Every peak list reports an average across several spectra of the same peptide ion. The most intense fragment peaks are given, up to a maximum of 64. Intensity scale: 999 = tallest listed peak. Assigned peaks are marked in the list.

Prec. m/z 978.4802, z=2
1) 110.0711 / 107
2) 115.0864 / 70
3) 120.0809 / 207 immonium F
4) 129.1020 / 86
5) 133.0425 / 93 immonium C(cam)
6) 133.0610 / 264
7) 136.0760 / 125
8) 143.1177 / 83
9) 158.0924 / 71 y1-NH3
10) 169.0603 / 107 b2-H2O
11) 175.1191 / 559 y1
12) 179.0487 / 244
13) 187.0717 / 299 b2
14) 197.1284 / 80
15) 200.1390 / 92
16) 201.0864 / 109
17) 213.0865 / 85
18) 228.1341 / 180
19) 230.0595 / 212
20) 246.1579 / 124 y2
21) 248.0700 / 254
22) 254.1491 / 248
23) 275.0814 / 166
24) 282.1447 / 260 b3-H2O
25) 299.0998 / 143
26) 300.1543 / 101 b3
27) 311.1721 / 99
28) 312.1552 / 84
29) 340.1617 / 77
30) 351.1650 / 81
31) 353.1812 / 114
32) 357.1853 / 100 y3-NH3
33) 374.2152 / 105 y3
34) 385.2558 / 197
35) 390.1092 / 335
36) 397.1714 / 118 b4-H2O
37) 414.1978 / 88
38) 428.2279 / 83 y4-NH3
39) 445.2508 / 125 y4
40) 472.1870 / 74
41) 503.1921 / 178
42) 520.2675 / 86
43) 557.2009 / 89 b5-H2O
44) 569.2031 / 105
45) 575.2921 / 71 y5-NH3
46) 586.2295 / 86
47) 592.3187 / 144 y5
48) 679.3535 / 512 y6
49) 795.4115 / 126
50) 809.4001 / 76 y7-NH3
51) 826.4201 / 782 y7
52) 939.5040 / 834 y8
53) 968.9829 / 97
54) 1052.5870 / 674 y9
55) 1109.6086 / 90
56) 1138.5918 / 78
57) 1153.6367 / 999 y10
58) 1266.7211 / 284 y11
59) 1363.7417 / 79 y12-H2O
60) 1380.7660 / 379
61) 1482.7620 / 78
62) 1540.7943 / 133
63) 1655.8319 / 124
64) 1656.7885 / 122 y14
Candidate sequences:
1. EGIN[Deamidated]C[Carbamidomethyl]N[Deamidated]LTLLFSFAQAR | secure, 99%
Modifications: deamidation on N4, carbamidomethylation on C5 and deamidation on N6
Calculated monoisotopic mass: 1954.9459 Da
Intensity explained: 57%
Residues whose order the peaks leave open: E1-G2, N4-N6

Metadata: The sample is from Escherichia coli. The spectra were recorded with HCD fragmentation.